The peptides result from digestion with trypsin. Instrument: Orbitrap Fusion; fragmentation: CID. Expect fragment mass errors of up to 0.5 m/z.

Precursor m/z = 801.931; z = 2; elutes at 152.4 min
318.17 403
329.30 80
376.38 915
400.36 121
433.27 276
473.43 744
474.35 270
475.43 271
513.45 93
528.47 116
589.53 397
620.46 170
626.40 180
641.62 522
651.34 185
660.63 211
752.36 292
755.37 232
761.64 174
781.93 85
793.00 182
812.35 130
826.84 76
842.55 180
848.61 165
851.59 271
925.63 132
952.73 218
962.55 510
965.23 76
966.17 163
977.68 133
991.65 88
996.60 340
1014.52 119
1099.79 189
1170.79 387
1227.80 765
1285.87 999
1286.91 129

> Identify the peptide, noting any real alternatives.
(+229.16)-QGLLPLTFADPSD
Probability correct: 0.99

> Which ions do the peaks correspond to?
y3 at 318.17; y4 at 433.27; y6 at 651.34; y7 at 752.36; y9 at 962.55; b3 at 528.47; b4 at 641.62; b6 at 851.59; b7 at 952.73; b8 at 1099.79; b9 at 1170.79; b10 at 1285.87; precursor-H2O^2 at 793.00; b10 iso1 at 1286.91

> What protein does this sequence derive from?
Aconitate hydratase, mitochondrial (Aco2, Q99KI0), residues 702 to 714.

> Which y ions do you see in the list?
y3, y4, y6, y7 and y9.

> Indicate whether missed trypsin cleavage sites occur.
There are none.